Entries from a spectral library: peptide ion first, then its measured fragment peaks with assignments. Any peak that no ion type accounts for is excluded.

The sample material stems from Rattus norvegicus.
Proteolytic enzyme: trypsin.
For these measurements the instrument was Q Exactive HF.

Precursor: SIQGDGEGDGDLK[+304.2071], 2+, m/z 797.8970
451.319	1000 y1
173.128	957 a2
736.452	814 y4
564.403	743 y2
908.499	438 y6
1094.566	318 y8
1266.613	309 y10
851.476	284 y5
1376.660	275 y11-H2O
201.123	238 b2
679.432	214 y3
305.214	173 intact tag
301.114	172 internal QGD
187.071	169 internal GE
186.087	143 internal QG
1037.543	123 y7
1209.593	110 y9
890.490	88 y6-H2O
169.060	87 internal GE-H2O
329.183	86 b3
1019.529	84 y7-H2O
173.055	60 internal GD
358.135	55 internal QGDG
244.092	55 internal GEG
311.171	50 b3-H2O
158.092	50 internal QG-CO
386.203	49 b4
230.077	48 internal GDG
Confidence in the match: 0.99